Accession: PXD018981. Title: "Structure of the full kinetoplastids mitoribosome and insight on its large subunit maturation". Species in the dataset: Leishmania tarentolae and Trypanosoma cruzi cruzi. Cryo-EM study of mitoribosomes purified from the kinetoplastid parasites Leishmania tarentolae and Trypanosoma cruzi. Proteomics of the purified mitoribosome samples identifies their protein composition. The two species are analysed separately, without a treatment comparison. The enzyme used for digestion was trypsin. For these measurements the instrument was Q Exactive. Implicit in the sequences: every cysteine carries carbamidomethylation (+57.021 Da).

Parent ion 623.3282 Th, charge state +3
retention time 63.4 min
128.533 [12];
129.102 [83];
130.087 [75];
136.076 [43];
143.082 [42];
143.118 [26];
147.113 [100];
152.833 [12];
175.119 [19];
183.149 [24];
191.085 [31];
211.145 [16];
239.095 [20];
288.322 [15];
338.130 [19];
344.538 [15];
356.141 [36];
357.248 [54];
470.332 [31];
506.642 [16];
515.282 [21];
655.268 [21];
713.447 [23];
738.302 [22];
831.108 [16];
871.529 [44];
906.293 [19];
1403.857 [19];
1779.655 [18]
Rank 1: SMHNQGTLQSAKDLPIK [90%]
Elemental formula: C79H134N24O26S | Calculated monoisotopic mass: 1866.9622 Da | Explained intensity: 65% | Bond coverage: 7 of 16 | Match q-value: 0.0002 | Source protein: Uncharacterized protein (LtaPh_2824300, A0A640KLN4) | Position in protein: 218-234 | Taxon: Leishmania tarentolae | Precursor neutral mass: 1866.963 Da | Residues whose order the peaks leave open: S1-H3, N4-G6, T7-Q9, S10-A11, K12-D13, P15-I16
Annotated peaks: 147.113: y_1+, 129.102: y_1-H2O+, 130.087: y_1-NH3+, 357.248: y_3+, 871.529: y_8+, 356.141: b_3+, 191.085: a_2+, 470.332: y_4+, 183.149: internal LP-CO, 713.447: y_6+, 738.302: b_7-H2O+, 655.268: b_6+, 338.130: b_3-H2O+, 211.145: internal LP